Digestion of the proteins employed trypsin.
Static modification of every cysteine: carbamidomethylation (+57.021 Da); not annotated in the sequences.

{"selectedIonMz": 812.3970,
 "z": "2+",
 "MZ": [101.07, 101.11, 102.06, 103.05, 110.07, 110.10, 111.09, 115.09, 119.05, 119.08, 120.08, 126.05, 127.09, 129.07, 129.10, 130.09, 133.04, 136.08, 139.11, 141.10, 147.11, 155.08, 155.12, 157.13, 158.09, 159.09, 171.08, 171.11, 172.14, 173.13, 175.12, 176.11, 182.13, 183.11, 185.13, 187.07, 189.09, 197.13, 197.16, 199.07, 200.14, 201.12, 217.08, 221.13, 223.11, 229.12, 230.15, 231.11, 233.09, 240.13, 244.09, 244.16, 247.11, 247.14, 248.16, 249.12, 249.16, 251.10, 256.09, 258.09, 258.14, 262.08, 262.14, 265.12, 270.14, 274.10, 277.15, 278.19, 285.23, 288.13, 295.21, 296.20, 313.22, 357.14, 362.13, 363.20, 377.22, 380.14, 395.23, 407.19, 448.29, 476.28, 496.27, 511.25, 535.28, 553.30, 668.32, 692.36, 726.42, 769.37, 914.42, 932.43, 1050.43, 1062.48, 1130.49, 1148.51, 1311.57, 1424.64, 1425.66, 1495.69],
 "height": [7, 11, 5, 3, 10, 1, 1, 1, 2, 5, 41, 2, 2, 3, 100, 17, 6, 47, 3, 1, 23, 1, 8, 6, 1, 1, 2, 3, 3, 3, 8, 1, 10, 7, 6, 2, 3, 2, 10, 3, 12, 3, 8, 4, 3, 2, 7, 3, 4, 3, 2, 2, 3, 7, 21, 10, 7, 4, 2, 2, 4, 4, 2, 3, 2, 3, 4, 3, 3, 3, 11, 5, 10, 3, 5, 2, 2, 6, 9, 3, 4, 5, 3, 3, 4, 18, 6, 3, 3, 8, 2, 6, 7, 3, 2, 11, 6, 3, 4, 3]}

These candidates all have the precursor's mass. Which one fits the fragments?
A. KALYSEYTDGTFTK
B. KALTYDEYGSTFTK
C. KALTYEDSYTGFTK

Choose A, KALYSEYTDGTFTK. Count the b and y ions that match: 16 for A, 11 for B and 9 for C.

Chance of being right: 99%
Peak assignments:
- 129.10: y1-H2O+
- 136.08: imm(Y)
- 120.08: imm(F)
- 147.11: y1+
- 248.16: y2+
- 553.30: y5+
- 130.09: y1-NH3+
- 200.14: b2+
- 295.21: b3-H2O+
- 1148.51: y10+
- 101.11: a1+
- 182.13: b2-H2O+
- 313.22: b3+
- 249.12: int TF
- 395.23: y3+
- 217.08: int SE
- 769.37: y7+
- 230.15: y2-H2O+
- 249.16: int LY-CO
- 183.11: b2-NH3+
- 157.13: int AL-CO
- 1311.57: y11+
- 932.43: y8+
- 668.32: y6+
- 380.14: int YSE
- 185.13: int AL
- 476.28: b4+
- 102.06: imm(E)
- 362.13: int YSE-H2O
- 296.20: b3-NH3+
- 448.29: a4+
- 221.13: int TF-CO
- 277.15: int LY
- 233.09: int YS-H2O
- 535.28: y5-H2O+
- 251.10: int YS
- 172.14: a2+
- 1424.64: y12+
- 274.10: int TDG
- 1495.69: y13+
- 223.11: int YS-CO
- 496.27: y4+
- 247.11: int YT-H2O
- 199.07: int SE-H2O
- 189.09: int SE-CO
- 265.12: int YT
- 231.11: int TF-H2O
- 692.36: b6+
- 285.23: a3+
- 407.19: int GTFT
- 1130.49: y10-H2O+
- 256.09: int TDG-H2O
- 377.22: y3-H2O+
- 914.42: y8-H2O+